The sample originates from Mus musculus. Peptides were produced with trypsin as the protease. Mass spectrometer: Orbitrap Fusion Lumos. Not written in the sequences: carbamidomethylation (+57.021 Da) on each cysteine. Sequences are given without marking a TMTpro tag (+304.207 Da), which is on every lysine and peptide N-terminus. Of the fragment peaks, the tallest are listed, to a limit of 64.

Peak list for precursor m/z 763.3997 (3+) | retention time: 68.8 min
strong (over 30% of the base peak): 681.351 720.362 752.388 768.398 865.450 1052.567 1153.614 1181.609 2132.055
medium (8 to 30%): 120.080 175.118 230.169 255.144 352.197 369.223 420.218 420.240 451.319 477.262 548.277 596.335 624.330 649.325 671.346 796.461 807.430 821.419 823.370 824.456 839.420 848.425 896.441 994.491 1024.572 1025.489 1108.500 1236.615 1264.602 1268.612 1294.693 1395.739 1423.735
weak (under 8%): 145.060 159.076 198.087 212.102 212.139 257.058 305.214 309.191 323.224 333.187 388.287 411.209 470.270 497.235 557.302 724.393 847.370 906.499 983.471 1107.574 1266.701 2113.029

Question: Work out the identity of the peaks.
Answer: {"120.08": "imm F", "175.12": "y1", "212.10": "PN internal", "255.14": "y2-NH3", "305.21": "intact tag", "352.20": "y3-NH3", "369.22": "y3", "470.27": "y4", "497.24": "PPNST internal", "557.30": "y5", "671.35": "y6", "752.39": "b10-NH3 2+", "768.40": "y7", "796.46": "a4", "807.43": "b4-NH3", "824.46": "b4", "848.43": "y8-NH3", "865.45": "y8", "906.50": "b5-NH3", "994.49": "y9", "1024.57": "a6", "1052.57": "b6", "1107.57": "y10", "1153.61": "a7", "1181.61": "b7", "1236.62": "y11", "1266.70": "a8", "1294.69": "b8", "1395.74": "a9", "1423.74": "b9"}

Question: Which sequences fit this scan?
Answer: RSFEVEEIEPPNSTPPR, 99%

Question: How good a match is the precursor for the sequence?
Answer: Theory gives m/z 763.3996; the error is then +0.2 ppm.